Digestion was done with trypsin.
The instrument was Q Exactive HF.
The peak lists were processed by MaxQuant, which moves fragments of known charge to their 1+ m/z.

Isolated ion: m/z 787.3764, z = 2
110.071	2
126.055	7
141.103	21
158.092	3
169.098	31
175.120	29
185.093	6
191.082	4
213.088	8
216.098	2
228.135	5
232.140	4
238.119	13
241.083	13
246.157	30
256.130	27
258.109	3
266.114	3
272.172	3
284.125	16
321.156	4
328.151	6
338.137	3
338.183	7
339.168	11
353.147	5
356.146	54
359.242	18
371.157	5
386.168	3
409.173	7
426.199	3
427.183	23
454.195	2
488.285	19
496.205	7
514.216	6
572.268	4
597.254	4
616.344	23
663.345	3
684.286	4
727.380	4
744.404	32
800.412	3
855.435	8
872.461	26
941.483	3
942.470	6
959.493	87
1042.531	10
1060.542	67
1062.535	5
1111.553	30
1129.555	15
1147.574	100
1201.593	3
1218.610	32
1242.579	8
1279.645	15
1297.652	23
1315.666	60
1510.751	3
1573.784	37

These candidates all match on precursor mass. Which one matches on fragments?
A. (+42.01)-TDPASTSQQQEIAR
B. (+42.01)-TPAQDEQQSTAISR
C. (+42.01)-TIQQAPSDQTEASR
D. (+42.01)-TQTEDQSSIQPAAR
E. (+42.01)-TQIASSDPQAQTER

Option: A; peptide: (+42.01)-TDPASTSQQQEIAR.

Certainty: almost certain
Fragment matches: 175.12 is y1 +R, 246.16 is y2 +A, 359.24 is y3 +I, 488.29 is y4 +E, 616.34 is y5 +Q, 744.40 is y6 +Q, 872.46 is y7 +Q, 959.49 is y8 +S, 1060.54 is y9 +T, 1147.57 is y10 +S, 1218.61 is y11 +A, 1315.67 is y12 +P, 356.15 is b3 +(+42.01)-TDP, 427.18 is b4 +A, 514.22 is b5 +S, 158.09 is y1-17, 727.38 is y6-17, 855.44 is y7-17, 941.48 is y8-18, 942.47 is y8-17, 1042.53 is y9-18, 1129.56 is y10-18, 1201.59 is y11-17, 1297.65 is y12-18, 241.08 is b2-18, 338.14 is b3-18, 409.17 is b4-18, 496.21 is b5-18, 597.25 is b6-18, 684.29 is b7-18, 328.15 is a3, 141.10 is int. PA-28, 169.10 is int. PA, 185.09 is int. DP-28, 213.09 is int. DP, 216.10 is int. SQ, 238.12 is int. PAS-18, 256.13 is int. PAS, 258.11 is int. QE, 284.13 is int. DPA, 371.16 is int. DPAS, 386.17 is int. QQE, 572.27 is int. PASTSQ